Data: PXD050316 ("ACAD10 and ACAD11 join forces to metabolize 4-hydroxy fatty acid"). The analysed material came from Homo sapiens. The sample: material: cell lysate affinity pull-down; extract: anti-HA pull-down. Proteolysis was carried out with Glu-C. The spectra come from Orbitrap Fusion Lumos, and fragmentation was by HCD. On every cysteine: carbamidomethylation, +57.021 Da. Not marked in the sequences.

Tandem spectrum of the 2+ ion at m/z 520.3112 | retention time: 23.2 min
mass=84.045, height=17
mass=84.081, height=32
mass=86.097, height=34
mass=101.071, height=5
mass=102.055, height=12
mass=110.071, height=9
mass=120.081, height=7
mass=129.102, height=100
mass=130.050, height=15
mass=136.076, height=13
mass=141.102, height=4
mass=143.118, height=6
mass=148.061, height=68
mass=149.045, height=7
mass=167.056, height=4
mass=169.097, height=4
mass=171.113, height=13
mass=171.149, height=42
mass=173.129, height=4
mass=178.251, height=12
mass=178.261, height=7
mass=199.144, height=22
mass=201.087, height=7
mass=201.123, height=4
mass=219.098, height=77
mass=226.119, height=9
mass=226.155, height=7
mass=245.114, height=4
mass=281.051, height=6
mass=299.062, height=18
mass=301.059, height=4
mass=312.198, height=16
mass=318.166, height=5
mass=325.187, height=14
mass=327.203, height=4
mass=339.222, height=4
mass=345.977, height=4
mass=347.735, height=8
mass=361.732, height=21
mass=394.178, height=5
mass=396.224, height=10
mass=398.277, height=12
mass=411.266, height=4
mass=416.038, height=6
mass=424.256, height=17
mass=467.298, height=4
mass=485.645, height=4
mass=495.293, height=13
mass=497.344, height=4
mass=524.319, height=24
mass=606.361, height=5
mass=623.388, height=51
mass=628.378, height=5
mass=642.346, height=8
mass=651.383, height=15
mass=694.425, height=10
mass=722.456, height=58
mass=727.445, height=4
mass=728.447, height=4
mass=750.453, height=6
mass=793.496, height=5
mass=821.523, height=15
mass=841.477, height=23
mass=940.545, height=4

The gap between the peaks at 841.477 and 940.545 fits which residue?
Measured gap 99.068 versus residue mass 99.068: a match to valine (V).

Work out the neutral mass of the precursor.
Using (m/z − 1.00728) × 2, the mass is 1038.608 Da.

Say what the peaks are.
- y1+, 148.061
- y2+, 219.098
- y3+, 318.166
- y6+, 642.346
- y8+, 841.477
- y9+, 940.545
- b2+, 199.144
- b4+, 398.277
- b6+, 623.388
- b6++, 312.198
- b7+, 722.456
- b7++, 361.732
- b8+, 821.523
- b8++, 411.266
- y1-H2O+, 130.050
- y2-H2O+, 201.087
- b6-NH3+, 606.361
- a2+, 171.149
- internal-AP-CO, 141.102
- internal-VA-CO, 143.118
- internal-AP, 169.097
- internal-VA, 171.113
- internal-PQ, 226.119
- internal-PQV, 325.187
- internal-QVV, 327.203
- internal-APQV, 396.224
- internal-PQVV, 424.256
- internal-PQVVA, 495.293
- imm(E-H2O), 84.045
- imm(K-NH3), 84.081
- imm(Q), 101.071
- imm(E), 102.055

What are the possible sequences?
VVKAPQVVAE
Match confidence: 99%

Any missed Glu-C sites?
The peptide contains none.

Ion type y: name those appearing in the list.
y1, y2, y3, y6, y8 and y9.

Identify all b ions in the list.
b2, b4, b6, b7 and b8.

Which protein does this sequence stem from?
H/ACA ribonucleoprotein complex subunit DKC1 (DKC1, O60832), residues 431 to 440.